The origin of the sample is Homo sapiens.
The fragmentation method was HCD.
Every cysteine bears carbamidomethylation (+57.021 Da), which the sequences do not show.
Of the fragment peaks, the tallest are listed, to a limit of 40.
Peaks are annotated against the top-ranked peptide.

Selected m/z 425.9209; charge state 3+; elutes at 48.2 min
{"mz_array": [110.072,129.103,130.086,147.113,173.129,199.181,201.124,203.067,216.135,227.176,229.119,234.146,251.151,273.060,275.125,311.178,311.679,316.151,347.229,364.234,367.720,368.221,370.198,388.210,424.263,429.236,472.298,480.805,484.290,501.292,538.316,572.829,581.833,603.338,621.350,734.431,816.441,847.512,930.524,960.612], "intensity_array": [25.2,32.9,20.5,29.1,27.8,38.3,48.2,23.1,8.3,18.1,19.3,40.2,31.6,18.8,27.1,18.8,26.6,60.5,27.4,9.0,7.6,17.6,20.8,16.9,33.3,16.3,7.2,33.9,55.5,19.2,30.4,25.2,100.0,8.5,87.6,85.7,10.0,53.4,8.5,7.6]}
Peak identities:
* 110.07 = immonium H
* 129.10 = y(1)-H2O+
* 130.09 = y(1)-NH3+
* 147.11 = y(1)+
* 173.13 = a(2)+
* 199.18 = int(IL-CO)
* 201.12 = b(2)+
* 203.07 = int(SD)
* 216.14 = y(2)-H2O+
* 227.18 = int(IL)
* 229.12 = int(DI)
* 234.15 = y(2)+
* 251.15 = int(LH)
* 275.13 = int(HH)
* 311.18 = y(5)++
* 316.15 = b(3)+
* 347.23 = y(3)+
* 364.23 = int(LLH)
* 367.72 = y(6)++
* 388.21 = int(LHH)
* 424.26 = y(7)++
* 429.24 = b(4)+
* 480.81 = y(8)++
* 484.29 = y(4)+
* 501.29 = int(LLHH)
* 538.32 = y(9)++
* 572.83 = y(10)-H2O++
* 581.83 = y(10)++
* 603.34 = y(5)-H2O+
* 621.35 = y(5)+
* 734.43 = y(6)+
* 847.51 = y(7)+
* 960.61 = y(8)+
Candidate sequences:
* ISDILLHHLSK [99%]
Calculated monoisotopic mass: 1274.7347 Da; Bond coverage: 10 of 10; Precursor neutral mass: 1274.741 Da